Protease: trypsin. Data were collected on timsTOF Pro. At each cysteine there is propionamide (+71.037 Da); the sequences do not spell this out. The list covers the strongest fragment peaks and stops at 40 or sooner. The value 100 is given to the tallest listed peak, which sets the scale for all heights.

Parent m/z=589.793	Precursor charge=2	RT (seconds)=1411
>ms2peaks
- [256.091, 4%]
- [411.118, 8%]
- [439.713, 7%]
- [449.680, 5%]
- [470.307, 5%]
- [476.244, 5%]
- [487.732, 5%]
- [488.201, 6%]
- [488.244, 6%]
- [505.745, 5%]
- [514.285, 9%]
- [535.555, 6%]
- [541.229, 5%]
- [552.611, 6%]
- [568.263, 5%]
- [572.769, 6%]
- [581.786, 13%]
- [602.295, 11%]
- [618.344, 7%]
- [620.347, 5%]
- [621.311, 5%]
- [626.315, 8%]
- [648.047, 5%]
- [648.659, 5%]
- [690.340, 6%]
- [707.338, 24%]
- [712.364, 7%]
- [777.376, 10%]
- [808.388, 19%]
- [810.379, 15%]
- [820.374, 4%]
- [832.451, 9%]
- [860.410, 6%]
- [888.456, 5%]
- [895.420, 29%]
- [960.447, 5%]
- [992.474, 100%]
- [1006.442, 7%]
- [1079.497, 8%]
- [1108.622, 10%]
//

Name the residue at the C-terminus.
Residue: lysine (K).

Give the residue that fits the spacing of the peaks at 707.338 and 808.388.
The residue matching the gap of 101.050 is threonine (T), residue mass 101.048.

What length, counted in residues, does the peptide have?
It contains 11 residues.

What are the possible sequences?
VSPSTSDLACK
Conf.: very strong

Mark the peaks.
707.338 → y_6
808.388 → y_7
895.420 → y_8
992.474 → y_9
1079.497 → y_10
602.295 → y_5-H2O
487.732 → y_9-H2O^2+
488.201 → int. PSTSD